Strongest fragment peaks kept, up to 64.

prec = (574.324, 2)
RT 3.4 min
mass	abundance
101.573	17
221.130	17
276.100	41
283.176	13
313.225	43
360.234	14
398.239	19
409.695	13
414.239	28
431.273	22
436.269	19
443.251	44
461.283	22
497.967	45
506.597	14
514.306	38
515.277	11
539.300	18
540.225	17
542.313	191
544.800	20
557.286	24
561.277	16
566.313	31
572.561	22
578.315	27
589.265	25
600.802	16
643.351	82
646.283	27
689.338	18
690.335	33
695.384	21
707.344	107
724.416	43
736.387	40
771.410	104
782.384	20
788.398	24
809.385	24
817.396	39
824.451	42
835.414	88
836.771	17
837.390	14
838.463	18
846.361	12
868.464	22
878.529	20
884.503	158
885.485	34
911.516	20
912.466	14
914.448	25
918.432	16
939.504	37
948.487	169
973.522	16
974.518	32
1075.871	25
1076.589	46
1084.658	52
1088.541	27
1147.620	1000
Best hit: AKLQEM(ox)AGKR (confidence 90%)
Modifications: oxidation on M6
Theoretical neutral mass: 1146.6179 Da
Explained intensity: 58%
Cleavages seen: 8 of 9
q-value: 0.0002
Protein's organism: Homo sapiens
Fragment matches: precursor = 1147.620 | y8 = 948.487 | y6 = 707.344 | y7-CH4SO = 771.410 | y7 = 835.414 | y6-CH4SO = 643.351 | y9 = 1076.589 | b3 = 313.225 | int. M(ox)AG = 276.100 | y7-H2O = 817.396 | y6-NH3 = 690.335 | y4-NH3 = 414.239 | y5 = 578.315 | b7 = 788.398 | y4 = 431.273 | y6-H2O = 689.338 | b9 = 973.522 | y5-NH3 = 561.277 | y3 = 360.234 | y7-NH3^2+ = 409.695

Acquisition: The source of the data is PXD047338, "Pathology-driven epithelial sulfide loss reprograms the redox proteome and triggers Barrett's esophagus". The specimen is from Homo sapiens. The sample: material: esophageal biopsy. The digestion used trypsin. Measurements were performed with timsTOF Pro 2 as the instrument.